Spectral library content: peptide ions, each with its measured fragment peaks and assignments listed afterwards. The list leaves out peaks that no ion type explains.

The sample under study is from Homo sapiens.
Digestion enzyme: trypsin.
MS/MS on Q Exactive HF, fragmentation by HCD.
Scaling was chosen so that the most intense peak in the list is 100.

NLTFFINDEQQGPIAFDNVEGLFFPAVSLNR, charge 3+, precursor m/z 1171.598
268.164 <4> "GPI internal"
289.161 <4> "y2"
311.172 <13> "b3-H2O"
329.182 <5> "b3"
378.721 <4> "y7++"
402.245 <5> "y3"
458.240 <12> "b4-H2O"
489.280 <29> "y4"
571.310 <5> "y5-NH3"
588.344 <5> "y5"
606.295 <6> "b5-NH3"
623.323 <13> "b5"
659.379 <5> "y6"
718.387 <5> "b6-H2O"
719.373 <5> "b6-NH3"
736.407 <9> "b6"
739.406 <5> "y7-NH3"
756.437 <100> "y7"
850.452 <4> "b7"
903.506 <70> "y8"
965.475 <5> "b8"
1050.575 <77> "y9"
1094.515 <6> "b9"
1163.671 <16> "y10"
1204.580 <4> "b10-H2O"
1220.682 <58> "y11"
1331.696 <5> "y12-H2O"
1332.684 <8> "y12-NH3"
1333.616 <6> "b11-NH3"
1349.724 <66> "y12"
1390.645 <6> "b12-NH3"
1407.655 <11> "b12"
1544.800 <5> "y14-H2O"
1562.826 <9> "y14"
1617.810 <10> "b14"
1671.802 <5> "b15-NH3"
1677.869 <13> "y15"
1688.831 <7> "b15"
1824.938 <11> "y16"
Confidence: firm

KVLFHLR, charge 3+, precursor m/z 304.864
72.081 <16> "V immonium"
84.081 <44> "K-NH3 immonium"
86.097 <100> "L/I immonium"
101.108 <2> "a1"
110.072 <16> "H immonium"
120.081 <8> "F immonium"
175.119 <7> "y1"
211.145 <2> "b2-NH3"
213.135 <4> "y3++"
286.668 <3> "y4++"
288.204 <6> "y2"
299.188 <5> "prec-NH3+++"
324.230 <1> "b3-NH3"
343.213 <3> "y5++"
392.742 <2> "y6++"
398.220 <4> "LFH internal"
425.261 <5> "y3"
497.289 <2> "VLFH internal"
572.331 <10> "y4"
685.415 <2> "y5"
Confidence: firm

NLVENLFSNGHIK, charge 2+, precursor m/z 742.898
110.072 <31> "H immonium"
120.081 <66> "F immonium"
129.102 <28> "y1-H2O"
130.086 <13> "y1-NH3"
147.112 <18> "y1"
200.139 <100> "a2"
201.123 <15> "VE-CO internal"
211.108 <5> "b2-NH3"
228.134 <87> "b2"
229.117 <11> "VE internal"
233.164 <13> "LF-CO internal"
251.148 <7> "HI internal"
260.198 <8> "y2"
261.161 <8> "LF internal"
309.193 <7> "b3-H2O"
310.177 <7> "b3-NH3"
327.204 <41> "b3"
343.160 <8> "VEN internal"
357.177 <6> "ENL internal"
454.276 <17> "y4"
456.243 <7> "b4"
568.318 <12> "y5"
620.319 <5> "y11-H2O++"
629.333 <8> "y11++"
655.354 <33> "y6"
666.348 <5> "b6-NH3"
683.372 <10> "b6"
784.408 <6> "y7-H2O"
802.422 <48> "y7"
915.500 <22> "y8"
1029.544 <43> "y9"
1140.575 <12> "y10-H2O"
1141.567 <17> "y10-NH3"
1158.590 <77> "y10"
1240.639 <6> "y11-NH3"
1257.655 <47> "y11"
Confidence: firm

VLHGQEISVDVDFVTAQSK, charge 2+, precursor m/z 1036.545
147.113 <45> "y1"
234.145 <43> "y2"
350.220 <86> "b3"
362.204 <27> "y3"
407.241 <27> "b4"
433.237 <27> "y4"
534.290 <73> "y5"
664.344 <58> "b6"
777.435 <59> "b7"
780.432 <40> "y7"
864.451 <32> "b8"
895.454 <32> "y8"
930.462 <100> "y17++"
1061.536 <27> "b10-NH3"
1078.550 <27> "b10"
1109.542 <63> "y10"
1177.606 <29> "b11"
1191.593 <48> "y11-NH3"
1208.615 <25> "y11"
1292.654 <44> "b12"
1295.655 <83> "y12"
1408.716 <40> "y13"
1537.769 <25> "y14"
1538.775 <39> "b14"
1722.867 <58> "y16"
Confidence: firm

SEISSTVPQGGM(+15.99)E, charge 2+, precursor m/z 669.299
101.071 <4> "Q immonium"
102.055 <3> "E immonium"
189.087 <5> "a2"
199.071 <3> "b2-H2O"
217.082 <21> "b2"
295.096 <5> "y2"
330.167 <9> "b3"
399.188 <8> "b4-H2O"
409.139 <7> "y4"
417.198 <11> "b4"
570.252 <25> "y6-CH4SO"
587.268 <5> "b6-H2O"
616.236 <5> "y6-H2O"
634.250 <100> "y6"
686.336 <3> "b7-H2O"
733.324 <5> "y7"
Confidence: firm